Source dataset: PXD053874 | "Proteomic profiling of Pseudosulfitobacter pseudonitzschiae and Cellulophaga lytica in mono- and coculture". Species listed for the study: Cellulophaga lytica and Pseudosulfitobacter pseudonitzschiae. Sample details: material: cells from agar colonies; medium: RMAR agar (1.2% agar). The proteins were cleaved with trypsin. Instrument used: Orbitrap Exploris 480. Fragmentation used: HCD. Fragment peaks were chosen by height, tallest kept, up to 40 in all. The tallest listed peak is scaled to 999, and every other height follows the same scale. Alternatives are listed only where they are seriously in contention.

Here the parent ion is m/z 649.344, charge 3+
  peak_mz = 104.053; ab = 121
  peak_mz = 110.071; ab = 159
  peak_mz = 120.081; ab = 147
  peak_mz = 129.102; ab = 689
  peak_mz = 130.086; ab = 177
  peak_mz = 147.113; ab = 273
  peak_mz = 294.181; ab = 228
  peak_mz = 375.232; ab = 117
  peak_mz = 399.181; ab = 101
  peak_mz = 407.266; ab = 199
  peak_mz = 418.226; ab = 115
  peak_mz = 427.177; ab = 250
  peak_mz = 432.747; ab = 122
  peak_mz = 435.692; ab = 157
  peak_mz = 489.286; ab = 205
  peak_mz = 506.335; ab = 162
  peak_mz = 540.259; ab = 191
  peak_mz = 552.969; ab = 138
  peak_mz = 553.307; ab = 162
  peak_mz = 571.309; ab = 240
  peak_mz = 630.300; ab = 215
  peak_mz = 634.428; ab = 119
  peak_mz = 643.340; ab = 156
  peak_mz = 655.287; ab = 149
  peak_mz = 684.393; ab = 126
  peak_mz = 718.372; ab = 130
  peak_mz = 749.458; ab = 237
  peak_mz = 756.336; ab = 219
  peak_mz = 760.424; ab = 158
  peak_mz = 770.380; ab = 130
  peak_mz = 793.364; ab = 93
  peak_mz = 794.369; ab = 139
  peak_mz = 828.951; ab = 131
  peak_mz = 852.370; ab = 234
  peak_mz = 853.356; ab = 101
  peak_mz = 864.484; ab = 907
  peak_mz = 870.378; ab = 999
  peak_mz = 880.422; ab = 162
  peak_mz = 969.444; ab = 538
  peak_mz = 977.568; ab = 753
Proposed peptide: GTMHIDTNVLDDKVLFK
How sure: almost certain, 99%
Modifications: none | Share of listed intensity explained: 87% | Bond coverage: 14 of 16 | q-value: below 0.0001 | Protein match: Glutamate--tRNA ligase (gltX, F0RHB1) | Location: 180-196 | Observed mass: 1945.010 Da | Order not shown by the fragments: G1-M3
Fragment annotation:
  peak_mz = 104.053; ab = 121; ann = imm. M
  peak_mz = 110.071; ab = 159; ann = imm. H
  peak_mz = 120.081; ab = 147; ann = imm. F
  peak_mz = 129.102; ab = 689; ann = y1-H2O
  peak_mz = 130.086; ab = 177; ann = y1-NH3
  peak_mz = 147.113; ab = 273; ann = y1
  peak_mz = 294.181; ab = 228; ann = y2
  peak_mz = 375.232; ab = 117; ann = y6^2
  peak_mz = 399.181; ab = 101; ann = a4
  peak_mz = 407.266; ab = 199; ann = y3
  peak_mz = 418.226; ab = 115; ann = unknown
  peak_mz = 427.177; ab = 250; ann = b4
  peak_mz = 432.747; ab = 122; ann = y7^2
  peak_mz = 435.692; ab = 157; ann = b8^2
  peak_mz = 489.286; ab = 205; ann = y8^2
  peak_mz = 506.335; ab = 162; ann = y4
  peak_mz = 540.259; ab = 191; ann = b5
  peak_mz = 552.969; ab = 138; ann = y14^3
  peak_mz = 553.307; ab = 162; ann = y14^3 M+1
  peak_mz = 571.309; ab = 240; ann = unknown
  peak_mz = 630.300; ab = 215; ann = unknown
  peak_mz = 634.428; ab = 119; ann = y5
  peak_mz = 643.340; ab = 156; ann = precursor-H2O^3
  peak_mz = 655.287; ab = 149; ann = b6
  peak_mz = 684.393; ab = 126; ann = unknown
  peak_mz = 718.372; ab = 130; ann = unknown
  peak_mz = 749.458; ab = 237; ann = y6
  peak_mz = 756.336; ab = 219; ann = b7
  peak_mz = 760.424; ab = 158; ann = y13^2
  peak_mz = 770.380; ab = 130; ann = b14^2
  peak_mz = 793.364; ab = 93; ann = unknown
  peak_mz = 794.369; ab = 139; ann = unknown
  peak_mz = 828.951; ab = 131; ann = y14^2
  peak_mz = 852.370; ab = 234; ann = b8-H2O
  peak_mz = 853.356; ab = 101; ann = b8-NH3
  peak_mz = 864.484; ab = 907; ann = y7
  peak_mz = 870.378; ab = 999; ann = b8
  peak_mz = 880.422; ab = 162; ann = unknown
  peak_mz = 969.444; ab = 538; ann = b9
  peak_mz = 977.568; ab = 753; ann = y8